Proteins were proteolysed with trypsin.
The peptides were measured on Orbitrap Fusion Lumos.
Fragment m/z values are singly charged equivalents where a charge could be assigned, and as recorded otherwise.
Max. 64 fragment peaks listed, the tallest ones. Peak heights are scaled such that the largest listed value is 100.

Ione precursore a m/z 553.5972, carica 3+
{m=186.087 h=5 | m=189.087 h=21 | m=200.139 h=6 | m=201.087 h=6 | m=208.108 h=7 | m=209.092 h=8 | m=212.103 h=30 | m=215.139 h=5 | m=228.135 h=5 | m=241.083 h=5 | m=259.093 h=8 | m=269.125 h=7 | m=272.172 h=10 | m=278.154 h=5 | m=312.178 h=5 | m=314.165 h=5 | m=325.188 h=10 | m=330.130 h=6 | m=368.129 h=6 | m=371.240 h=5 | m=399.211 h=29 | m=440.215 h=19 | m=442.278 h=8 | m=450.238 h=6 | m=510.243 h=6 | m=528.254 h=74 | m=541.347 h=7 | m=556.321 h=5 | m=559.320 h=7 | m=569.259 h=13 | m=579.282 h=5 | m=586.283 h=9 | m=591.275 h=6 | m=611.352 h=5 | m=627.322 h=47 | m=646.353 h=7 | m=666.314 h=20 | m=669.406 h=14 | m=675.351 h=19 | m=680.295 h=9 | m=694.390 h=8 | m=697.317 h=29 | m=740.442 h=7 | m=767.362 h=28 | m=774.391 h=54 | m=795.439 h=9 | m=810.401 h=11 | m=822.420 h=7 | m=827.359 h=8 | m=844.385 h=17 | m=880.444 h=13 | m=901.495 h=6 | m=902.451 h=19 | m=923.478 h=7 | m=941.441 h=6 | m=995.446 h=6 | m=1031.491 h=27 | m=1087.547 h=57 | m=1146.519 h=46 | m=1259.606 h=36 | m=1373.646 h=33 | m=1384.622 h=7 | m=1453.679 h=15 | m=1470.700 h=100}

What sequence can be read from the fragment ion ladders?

Converting the precursor at m/z 553.5972 (3+) to neutral mass gives 1657.770 Da.

Reading from the C-terminal end, the y series starts at water plus a proton (19.018):
y2 312.178: +293.160 = possibly H + R (order not shown)
y3 399.211: +87.033 = S
y4 528.254: +129.043 = E
y5 627.322: +99.068 = V
y6 774.391: +147.069 = F
y7 902.451: +128.060 = Q
y8 1031.491: +129.040 = E
y9 1146.519: +115.028 = D
y10 1259.606: +113.087 = L/I
y11 1373.646: +114.040 = N
y12 1470.700: +97.054 = P
Intact peptide (MH+) less the final y ion: 188.08 = possibly G + M, or S + T (order not shown)

Sequence with mass gaps: <188.08>PNLDEQFVES<293.160>. L is written for L/I.

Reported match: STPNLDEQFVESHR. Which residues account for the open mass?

The gap of 188.08 is ST, calculated 188.080.
The gap of 293.160 is HR, calculated 293.160.
Calculated mass 1657.770 Da; observed 1657.770 Da.

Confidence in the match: confident
Fragment ions: y2 312.178 | y3 399.211 | y4 528.254 | y5 627.322 | y5++ 314.165 | y6 774.391 | y7 902.451 | y8 1031.491 | y9 1146.519 | y10 1259.606 | y11 1373.646 | y12 1470.700 | b2 189.087 | y4-H2O 510.243 | y12-NH3 1453.679 | NL-CO internal 200.139 | PN internal 212.103 | NL internal 228.135 | PNL internal 325.188 | PNLD internal 440.215 | PNLDE internal 569.259 | PNLDEQ internal 697.317